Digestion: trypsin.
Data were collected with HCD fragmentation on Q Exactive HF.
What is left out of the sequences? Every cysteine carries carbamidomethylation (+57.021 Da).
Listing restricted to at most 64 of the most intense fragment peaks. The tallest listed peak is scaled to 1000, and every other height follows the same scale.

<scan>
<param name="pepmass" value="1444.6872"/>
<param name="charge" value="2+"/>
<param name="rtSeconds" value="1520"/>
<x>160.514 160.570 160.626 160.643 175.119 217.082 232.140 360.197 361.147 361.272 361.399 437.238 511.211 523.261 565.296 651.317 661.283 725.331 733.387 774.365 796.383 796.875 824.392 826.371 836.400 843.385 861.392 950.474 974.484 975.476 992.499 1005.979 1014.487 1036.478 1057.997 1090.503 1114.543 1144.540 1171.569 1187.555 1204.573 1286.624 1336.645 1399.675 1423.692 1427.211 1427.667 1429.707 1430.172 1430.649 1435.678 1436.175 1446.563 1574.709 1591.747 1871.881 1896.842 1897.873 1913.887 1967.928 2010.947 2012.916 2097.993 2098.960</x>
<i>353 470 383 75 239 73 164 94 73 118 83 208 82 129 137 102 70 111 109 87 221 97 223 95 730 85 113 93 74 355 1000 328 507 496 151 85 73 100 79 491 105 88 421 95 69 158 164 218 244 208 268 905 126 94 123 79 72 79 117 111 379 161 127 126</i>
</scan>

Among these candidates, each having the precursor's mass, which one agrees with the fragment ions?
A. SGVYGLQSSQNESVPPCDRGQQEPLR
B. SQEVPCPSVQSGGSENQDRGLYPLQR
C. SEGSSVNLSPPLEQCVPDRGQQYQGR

Option C: SEGSSVNLSPPLEQCVPDRGQQYQGR.

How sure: high
Identified fragments:
mz,ion
992.499,y8
1436.175,precursor-17^2
836.400,y7
1014.487,y17^2
1187.555,y10-17
1336.645,y24^2
2010.947,y17-17
975.476,y8-17
1005.979,y17-17^2
1435.678,precursor-18^2
175.119,y1
796.383,y13^2
437.238,int(PPLE)
232.140,y2
1057.997,y18^2
565.296,int(PPLEQ)
523.261,y4
2097.993,y18-17
1591.747,y13
1913.887,y16-17
861.392,b9
725.331,int(PPLEQC)
1204.573,y10
651.317,y5
1574.709,y13-17
360.197,y3
1286.624,y11-17
774.365,b8
1090.503,y9-17
843.385,b9-18
1171.569,y20^2
217.082,b2
1114.543,y19^2
1896.842,b18
661.283,b7